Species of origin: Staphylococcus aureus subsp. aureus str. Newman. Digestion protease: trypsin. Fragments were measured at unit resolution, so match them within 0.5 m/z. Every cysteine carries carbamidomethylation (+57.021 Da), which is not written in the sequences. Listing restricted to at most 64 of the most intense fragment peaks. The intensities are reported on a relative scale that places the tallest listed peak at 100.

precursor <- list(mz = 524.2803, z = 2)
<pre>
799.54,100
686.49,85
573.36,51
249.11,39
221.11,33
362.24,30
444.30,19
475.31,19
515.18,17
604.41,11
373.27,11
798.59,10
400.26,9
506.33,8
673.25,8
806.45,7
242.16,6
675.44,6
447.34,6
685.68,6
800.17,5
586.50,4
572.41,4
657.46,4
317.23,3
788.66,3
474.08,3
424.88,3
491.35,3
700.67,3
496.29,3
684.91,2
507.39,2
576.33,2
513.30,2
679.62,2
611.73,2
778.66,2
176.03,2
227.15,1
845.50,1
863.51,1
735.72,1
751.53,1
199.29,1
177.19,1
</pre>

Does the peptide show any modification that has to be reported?
Yes, this peptide carries a heavy SILAC label on R9.

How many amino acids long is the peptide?
9 residues.

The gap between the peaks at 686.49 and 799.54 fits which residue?
Gap of 113.05 observed, consistent with residue mass 113.08 for leucine or isoleucine (L/I).

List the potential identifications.
TFIIEAMGR[Label:13C(6)15N(4)] (confidence 99%)

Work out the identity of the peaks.
242.16 y(2), 373.27 y(3), 444.30 y(4), 573.36 y(5), 686.49 y(6), 799.54 y(7), 400.26 y(7)²⁺, 249.11 b(2), 362.24 b(3), 475.31 b(4), 604.41 b(5), 675.44 b(6), 806.45 b(7), 863.51 b(8), 586.50 b(5)-H2O, 657.46 b(6)-H2O, 845.50 b(8)-H2O, 221.11 a(2), 447.34 a(4), 576.33 a(5), 515.18 precursor-H2O²⁺

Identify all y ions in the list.
y2, y3, y4, y5, y6 and y7.

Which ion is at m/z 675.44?
You are looking at b(6) at m/z 675.44, which corresponds to the first 6 residues (TFIIEA), charge 1+.